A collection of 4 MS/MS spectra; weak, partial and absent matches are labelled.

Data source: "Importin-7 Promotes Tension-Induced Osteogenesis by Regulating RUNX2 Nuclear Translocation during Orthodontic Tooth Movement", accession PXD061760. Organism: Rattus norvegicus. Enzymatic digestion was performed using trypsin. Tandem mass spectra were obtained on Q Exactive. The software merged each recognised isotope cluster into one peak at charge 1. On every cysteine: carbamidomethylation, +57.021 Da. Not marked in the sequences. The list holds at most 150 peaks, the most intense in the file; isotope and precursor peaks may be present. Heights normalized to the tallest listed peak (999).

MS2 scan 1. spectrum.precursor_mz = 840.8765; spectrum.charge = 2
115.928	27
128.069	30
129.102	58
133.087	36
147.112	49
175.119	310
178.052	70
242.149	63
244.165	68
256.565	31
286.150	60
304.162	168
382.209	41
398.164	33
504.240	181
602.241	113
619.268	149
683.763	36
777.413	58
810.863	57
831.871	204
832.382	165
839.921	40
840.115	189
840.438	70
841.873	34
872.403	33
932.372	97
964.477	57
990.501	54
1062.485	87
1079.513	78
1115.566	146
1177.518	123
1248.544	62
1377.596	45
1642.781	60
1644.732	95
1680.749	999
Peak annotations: no assignments
Candidates, best first: unassigned

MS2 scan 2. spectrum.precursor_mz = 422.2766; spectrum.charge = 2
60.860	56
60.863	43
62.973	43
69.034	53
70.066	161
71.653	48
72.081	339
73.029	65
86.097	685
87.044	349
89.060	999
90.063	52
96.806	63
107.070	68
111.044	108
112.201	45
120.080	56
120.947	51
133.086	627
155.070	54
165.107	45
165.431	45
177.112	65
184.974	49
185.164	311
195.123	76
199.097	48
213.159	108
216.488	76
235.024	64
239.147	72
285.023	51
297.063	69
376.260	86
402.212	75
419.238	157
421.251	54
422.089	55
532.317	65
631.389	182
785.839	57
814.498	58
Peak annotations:
imm P	70.066
imm V	72.081
imm L/I	86.097
imm F	120.080
a2	185.164
b2	213.159
y3-NH3	402.212
y3	419.238
y4	532.317
y5	631.389
Candidates, best first:
- LVVLPFR: 40%

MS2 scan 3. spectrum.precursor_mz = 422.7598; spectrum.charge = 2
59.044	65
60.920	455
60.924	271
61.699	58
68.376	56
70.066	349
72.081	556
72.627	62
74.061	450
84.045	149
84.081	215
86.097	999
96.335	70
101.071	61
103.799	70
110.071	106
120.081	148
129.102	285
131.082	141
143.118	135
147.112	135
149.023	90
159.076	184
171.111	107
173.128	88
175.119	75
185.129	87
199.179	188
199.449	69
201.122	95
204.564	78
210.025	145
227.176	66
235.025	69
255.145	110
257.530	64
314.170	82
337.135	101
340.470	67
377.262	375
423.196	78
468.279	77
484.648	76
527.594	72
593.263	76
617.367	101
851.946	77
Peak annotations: no assignments
Candidates, best first: not identified

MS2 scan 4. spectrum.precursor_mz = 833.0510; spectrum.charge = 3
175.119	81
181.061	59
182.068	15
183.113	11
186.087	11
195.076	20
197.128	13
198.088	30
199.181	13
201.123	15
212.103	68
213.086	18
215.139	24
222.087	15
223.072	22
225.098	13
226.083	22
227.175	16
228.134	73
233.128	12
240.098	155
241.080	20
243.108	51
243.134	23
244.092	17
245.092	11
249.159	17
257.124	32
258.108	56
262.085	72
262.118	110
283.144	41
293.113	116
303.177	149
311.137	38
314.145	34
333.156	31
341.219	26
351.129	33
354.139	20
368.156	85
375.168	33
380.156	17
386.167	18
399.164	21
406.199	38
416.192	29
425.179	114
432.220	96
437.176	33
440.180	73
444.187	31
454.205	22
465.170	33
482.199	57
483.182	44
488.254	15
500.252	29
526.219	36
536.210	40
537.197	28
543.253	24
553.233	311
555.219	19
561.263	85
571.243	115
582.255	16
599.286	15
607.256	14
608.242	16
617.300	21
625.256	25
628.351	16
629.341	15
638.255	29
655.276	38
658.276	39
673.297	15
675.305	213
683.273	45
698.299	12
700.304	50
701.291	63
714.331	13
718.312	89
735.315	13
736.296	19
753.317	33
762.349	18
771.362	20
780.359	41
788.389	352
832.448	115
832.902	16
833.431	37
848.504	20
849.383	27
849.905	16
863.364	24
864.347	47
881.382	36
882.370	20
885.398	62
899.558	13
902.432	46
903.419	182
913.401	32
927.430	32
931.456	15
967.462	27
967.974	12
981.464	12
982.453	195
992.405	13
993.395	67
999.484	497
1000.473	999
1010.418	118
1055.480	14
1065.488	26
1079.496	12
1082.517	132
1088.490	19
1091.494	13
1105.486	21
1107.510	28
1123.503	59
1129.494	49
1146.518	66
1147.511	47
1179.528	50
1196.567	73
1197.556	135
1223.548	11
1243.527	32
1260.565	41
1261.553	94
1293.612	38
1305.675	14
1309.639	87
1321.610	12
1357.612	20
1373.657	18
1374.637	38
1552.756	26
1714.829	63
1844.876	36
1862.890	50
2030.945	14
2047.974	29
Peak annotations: no assignments
Candidates, best first: unidentified